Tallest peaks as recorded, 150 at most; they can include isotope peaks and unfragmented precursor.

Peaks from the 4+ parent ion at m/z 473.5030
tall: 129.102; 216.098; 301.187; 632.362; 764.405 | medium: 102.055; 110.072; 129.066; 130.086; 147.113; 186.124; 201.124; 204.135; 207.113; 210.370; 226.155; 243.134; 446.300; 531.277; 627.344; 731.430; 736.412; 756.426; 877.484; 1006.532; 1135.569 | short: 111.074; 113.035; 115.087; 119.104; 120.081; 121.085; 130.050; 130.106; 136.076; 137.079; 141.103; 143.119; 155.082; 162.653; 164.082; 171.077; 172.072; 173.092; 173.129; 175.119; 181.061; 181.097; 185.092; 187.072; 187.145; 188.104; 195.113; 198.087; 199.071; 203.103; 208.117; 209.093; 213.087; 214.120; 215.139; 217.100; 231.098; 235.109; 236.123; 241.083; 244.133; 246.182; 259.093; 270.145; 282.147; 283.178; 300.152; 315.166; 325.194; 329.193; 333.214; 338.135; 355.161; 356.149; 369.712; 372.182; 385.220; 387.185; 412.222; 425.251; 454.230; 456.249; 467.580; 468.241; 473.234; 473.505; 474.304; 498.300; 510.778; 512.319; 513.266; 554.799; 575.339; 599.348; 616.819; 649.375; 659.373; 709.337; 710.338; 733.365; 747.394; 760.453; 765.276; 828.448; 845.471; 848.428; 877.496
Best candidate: DIRIEHIEEPKTEPGK - 0.99
Mass error: -0.9 ppm; Source protein: (R,R)-butanediol dehydrogenase (bdhA, O34788); Species: Bacillus subtilis; Measured neutral mass: 1889.983 Da; Order taken from the database: D1-R3, T12-E13
Identified fragments: 102.055 [imm. E], 110.072 [imm. H], 111.074 [imm. H iso1], 129.102 [y1-H2O], 130.086 [y1-NH3], 130.106 [y1-H2O iso1], 147.113 [y1], 155.082 [int PG], 186.124 [y2-H2O], 201.124 [a2], 203.103 [int TE-CO], 204.135 [y2], 213.087 [int TE-H2O], 215.139 [int IE-CO], 226.155 [int PK], 231.098 [int TE], 241.083 [int EE-H2O], 243.134 [int IE], 259.093 [int EE], 283.178 [y3-H2O], 301.187 [y3], 369.712 [y7-H2O^2], 385.220 [b3], 412.222 [y4-H2O], 456.249 [int EPKT], 473.505 [parent^4], 498.300 [b4], 512.319 [int IRIE], 513.266 [y5-H2O], 531.277 [y5], 599.348 [a5], 616.819 [b10^2], 627.344 [b5], 659.373 [y6], 736.412 [a6], 756.426 [y7], 764.405 [b6], 877.484 [b7], 1006.532 [b8], 1135.569 [b9]

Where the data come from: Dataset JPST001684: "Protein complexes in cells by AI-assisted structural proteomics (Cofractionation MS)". Species: Bacillus subtilis subsp. subtilis str. 168. Sample conditions: strain: 168. Proteins were subjected to digestion with trypsin. MS/MS acquired on Q Exactive.